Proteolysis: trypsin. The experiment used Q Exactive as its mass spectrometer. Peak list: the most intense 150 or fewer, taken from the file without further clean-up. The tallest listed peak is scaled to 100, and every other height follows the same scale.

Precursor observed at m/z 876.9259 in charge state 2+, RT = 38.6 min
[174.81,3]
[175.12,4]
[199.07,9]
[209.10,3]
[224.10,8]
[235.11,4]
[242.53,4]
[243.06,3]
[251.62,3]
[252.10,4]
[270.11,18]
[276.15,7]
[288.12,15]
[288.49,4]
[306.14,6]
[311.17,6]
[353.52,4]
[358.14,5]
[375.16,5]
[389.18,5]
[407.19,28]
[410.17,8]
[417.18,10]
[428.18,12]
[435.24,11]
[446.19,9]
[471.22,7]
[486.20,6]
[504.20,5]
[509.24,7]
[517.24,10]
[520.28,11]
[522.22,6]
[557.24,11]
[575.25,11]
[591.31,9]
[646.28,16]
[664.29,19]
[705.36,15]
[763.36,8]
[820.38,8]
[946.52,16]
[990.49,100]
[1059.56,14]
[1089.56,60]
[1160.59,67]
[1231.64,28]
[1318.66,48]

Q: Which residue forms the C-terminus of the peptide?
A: K, that is, lysine.

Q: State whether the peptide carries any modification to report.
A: No, nothing to report.

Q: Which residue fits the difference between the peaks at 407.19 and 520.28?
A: Between the peaks lies a gap of 113.09, matching leucine or isoleucine (L/I), for which the residue mass is 113.08.

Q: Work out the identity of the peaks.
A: 276.15 y2 +EK, 407.19 y3 +M, 520.28 y4 +L, 591.31 y5 +A, 705.36 y6 +N, 820.38 y7 +D, 990.49 y9 +LG, 1089.56 y10 +V, 1160.59 y11 +A, 1231.64 y12 +A, 1318.66 y13 +S, 288.12 b3 +ESA, 522.22 b5 +FS, 664.29 b7 +AA, 763.36 b8 +V, 389.18 y3-H2O, 199.07 b2-H2O, 270.11 b3-H2O, 417.18 b4-H2O, 504.20 b5-H2O, 575.25 b6-H2O, 646.28 b7-H2O, 235.11 int. FS, 306.14 int. SAF

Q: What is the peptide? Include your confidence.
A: ESAFSAAVLGDNALMEK [99%]

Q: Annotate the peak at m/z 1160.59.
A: m/z 1160.59, ion y11, the last 11 residues (AVLGDNALMEK), charge 1+.

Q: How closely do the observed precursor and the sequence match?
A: The m/z calculates to 876.9273, so the error is -1.6 ppm.